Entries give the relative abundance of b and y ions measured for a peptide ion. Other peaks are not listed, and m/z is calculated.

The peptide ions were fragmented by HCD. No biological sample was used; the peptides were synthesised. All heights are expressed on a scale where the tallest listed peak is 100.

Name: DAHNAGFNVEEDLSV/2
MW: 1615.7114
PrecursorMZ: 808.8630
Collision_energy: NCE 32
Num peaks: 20
118.086 14 y1
205.118 91 y2
318.202 7 y3
324.130 26 b3
414.175 26 b8 2+
438.173 38 b4
463.709 39 b9 2+
509.210 46 b5
528.231 19 b10 2+
566.232 33 b6
592.752 7 b11 2+
650.265 6 b12 2+
713.300 49 b7
750.323 3 b14 2+
827.343 100 b8
926.411 98 b9
1055.454 36 b10
1184.497 19 b11
1299.524 82 b12
1412.608 10 b13

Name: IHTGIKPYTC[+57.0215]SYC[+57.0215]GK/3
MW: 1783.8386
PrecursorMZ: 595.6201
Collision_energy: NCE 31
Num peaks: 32
147.113 7 y1
204.134 14 y2
251.150 100 b2
352.198 11 b3
364.165 16 y3
374.229 1 b7 2+
387.649 2 y6 2+
409.219 7 b4
438.173 2 y7 2+
455.761 2 b8 2+
506.285 1 b9 2+
522.303 5 b5
527.228 7 y4
568.231 14 y9 2+
586.300 1 b10 2+
614.260 12 y5
629.816 1 b11 2+
632.278 17 y10 2+
650.398 2 b6
688.820 1 y11 2+
711.348 1 b12 2+
717.331 11 y12 2+
767.855 49 y13 2+
774.291 13 y6
819.874 1 b14 2+
836.385 3 y14 2+
875.339 17 y7
910.515 1 b8
1038.402 6 y8
1135.455 42 y9
1263.550 2 y10
1433.655 1 y12

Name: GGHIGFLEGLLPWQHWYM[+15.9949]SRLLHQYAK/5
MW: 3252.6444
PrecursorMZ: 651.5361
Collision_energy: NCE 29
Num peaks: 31
147.113 6 y1
218.150 3 y2
252.109 3 b3
341.687 3 b7 2+
365.193 3 b4
381.213 2 y3
406.208 4 b8 2+
422.215 3 b5
434.719 3 b9 2+
491.261 5 b10 2+
509.272 2 y4
537.942 1 y12 3+
558.320 1 y9 2+
569.283 26 b6
626.314 3 y14 3+
682.367 18 b7
688.340 6 y15 3+
713.369 4 y11 2+
720.691 100 y16 3+
758.386 23 y17 3+
796.081 3 y18 3+
806.409 8 y12 2+
811.410 7 b8
815.088 19 y19 3+
858.102 10 y20 3+
868.431 15 b9
874.938 6 y13 2+
938.967 5 y14 2+
981.515 13 b10
1032.007 3 y15 2+
1080.533 12 y16 2+

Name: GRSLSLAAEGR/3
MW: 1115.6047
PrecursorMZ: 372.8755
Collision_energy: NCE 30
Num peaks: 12
175.119 34 y1
214.130 8 b2
232.140 59 y2
301.162 9 b3
361.183 54 y3
414.246 8 b4
432.220 100 y4
501.278 77 b5
503.257 87 y5
614.362 49 b6
616.341 9 y6
685.399 14 b7

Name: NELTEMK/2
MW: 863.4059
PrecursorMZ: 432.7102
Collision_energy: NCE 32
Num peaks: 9
147.113 44 y1
244.093 36 b2
254.625 2 y4 2+
278.153 92 y2
357.177 7 b3
407.196 21 y3
508.244 100 y4
621.328 60 y5
750.370 12 y6

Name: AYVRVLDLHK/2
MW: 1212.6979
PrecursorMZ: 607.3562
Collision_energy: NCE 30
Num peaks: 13
147.113 22 y1
235.108 4 b2
284.172 18 y2
397.256 35 y3
490.277 2 b4
512.283 4 y4
534.303 27 b9 2+
589.346 2 b5
702.430 4 b6
724.435 2 y6
817.457 100 b7
930.541 73 b8
1067.600 20 b9